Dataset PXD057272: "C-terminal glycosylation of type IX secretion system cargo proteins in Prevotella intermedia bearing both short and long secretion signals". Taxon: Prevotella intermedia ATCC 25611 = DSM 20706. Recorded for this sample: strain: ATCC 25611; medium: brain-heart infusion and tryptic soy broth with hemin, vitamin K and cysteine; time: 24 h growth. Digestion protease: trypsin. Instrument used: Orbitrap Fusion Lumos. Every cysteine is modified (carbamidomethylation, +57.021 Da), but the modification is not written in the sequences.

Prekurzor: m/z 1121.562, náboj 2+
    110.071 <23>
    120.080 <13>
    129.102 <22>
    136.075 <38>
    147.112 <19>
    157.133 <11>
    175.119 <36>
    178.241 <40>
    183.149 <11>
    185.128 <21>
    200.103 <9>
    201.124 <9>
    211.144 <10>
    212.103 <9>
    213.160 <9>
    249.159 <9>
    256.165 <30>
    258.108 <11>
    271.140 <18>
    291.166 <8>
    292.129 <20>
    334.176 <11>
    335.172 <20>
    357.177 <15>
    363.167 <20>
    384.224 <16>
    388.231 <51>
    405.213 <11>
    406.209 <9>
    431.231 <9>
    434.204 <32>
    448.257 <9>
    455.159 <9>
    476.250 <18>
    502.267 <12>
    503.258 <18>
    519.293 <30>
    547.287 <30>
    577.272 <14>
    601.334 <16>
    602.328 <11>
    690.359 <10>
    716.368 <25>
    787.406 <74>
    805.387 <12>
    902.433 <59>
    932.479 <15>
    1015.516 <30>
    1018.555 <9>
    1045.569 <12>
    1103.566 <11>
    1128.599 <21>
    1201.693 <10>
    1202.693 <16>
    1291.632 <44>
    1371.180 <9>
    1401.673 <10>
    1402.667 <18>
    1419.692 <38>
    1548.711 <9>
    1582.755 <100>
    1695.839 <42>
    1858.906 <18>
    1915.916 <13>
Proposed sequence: AIAAGYIYQM[Dioxidation]LLDANVDNVR (confidence 0.90)
Chemical formula: C98H156N26O32S; Calculated mass: 2241.1100 Da; Matched intensity: 64%; Backbone bonds with an ion: 17 of 19; Observed mass: 2241.109 Da
Peak annotations:
    110.071 <23> = n/a
    120.080 <13> = n/a
    129.102 <22> = n/a
    136.075 <38> = imm. Y
    147.112 <19> = n/a
    157.133 <11> = a2
    175.119 <36> = y1
    178.241 <40> = n/a
    183.149 <11> = n/a
    185.128 <21> = b2
    200.103 <9> = int AAG
    201.124 <9> = n/a
    211.144 <10> = n/a
    212.103 <9> = n/a
    213.160 <9> = n/a
    249.159 <9> = n/a
    256.165 <30> = b3
    258.108 <11> = n/a
    271.140 <18> = n/a
    291.166 <8> = n/a
    292.129 <20> = int YQ
    334.176 <11> = int GYI
    335.172 <20> = n/a
    357.177 <15> = n/a
    363.167 <20> = int AAGY
    384.224 <16> = b5
    388.231 <51> = y3
    405.213 <11> = int IYQ
    406.209 <9> = n/a
    431.231 <9> = n/a
    434.204 <32> = n/a
    448.257 <9> = n/a
    455.159 <9> = int YQM[Dioxidation]
    476.250 <18> = n/a
    502.267 <12> = n/a
    503.258 <18> = y4
    519.293 <30> = a6
    547.287 <30> = b6
    577.272 <14> = n/a
    601.334 <16> = n/a
    602.328 <11> = y5
    690.359 <10> = n/a
    716.368 <25> = y6
    787.406 <74> = y7
    805.387 <12> = n/a
    902.433 <59> = y8
    932.479 <15> = n/a
    1015.516 <30> = y9
    1018.555 <9> = n/a
    1045.569 <12> = n/a
    1103.566 <11> = n/a
    1128.599 <21> = y10
    1201.693 <10> = n/a
    1202.693 <16> = n/a
    1291.632 <44> = y11
    1371.180 <9> = n/a
    1401.673 <10> = y12-H2O
    1402.667 <18> = y12-NH3
    1419.692 <38> = y12
    1548.711 <9> = n/a
    1582.755 <100> = y13
    1695.839 <42> = y14
    1858.906 <18> = y15
    1915.916 <13> = y16